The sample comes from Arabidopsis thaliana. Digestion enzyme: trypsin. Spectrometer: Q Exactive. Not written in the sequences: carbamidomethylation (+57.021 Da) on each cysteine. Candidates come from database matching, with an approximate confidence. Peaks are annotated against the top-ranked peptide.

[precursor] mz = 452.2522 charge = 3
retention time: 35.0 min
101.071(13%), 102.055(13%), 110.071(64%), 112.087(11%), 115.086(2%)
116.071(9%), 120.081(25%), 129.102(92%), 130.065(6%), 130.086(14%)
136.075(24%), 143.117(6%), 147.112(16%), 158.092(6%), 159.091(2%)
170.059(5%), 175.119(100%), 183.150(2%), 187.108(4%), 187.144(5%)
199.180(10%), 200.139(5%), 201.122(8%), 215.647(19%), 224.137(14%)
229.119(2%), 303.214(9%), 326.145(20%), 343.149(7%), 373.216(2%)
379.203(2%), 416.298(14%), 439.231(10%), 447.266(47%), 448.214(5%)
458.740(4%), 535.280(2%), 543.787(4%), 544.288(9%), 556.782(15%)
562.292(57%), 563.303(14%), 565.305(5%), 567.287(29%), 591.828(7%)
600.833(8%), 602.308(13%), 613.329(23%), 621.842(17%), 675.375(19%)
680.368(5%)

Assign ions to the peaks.
imm Q 101.071, imm H 110.071, imm R-NH3 112.087, y1-NH3 158.092, y1 175.119, int. LD-CO 201.122, y4^2+ 224.137, int. LD 229.119, y2 303.214, b3 326.145, y3-NH3 373.216, b4 439.231, y4 447.266, y5-H2O 544.288, y5 562.292, b5 567.287, y6 675.375, b6 680.368

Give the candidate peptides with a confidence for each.
#1 STHIQLLDGSKR	99%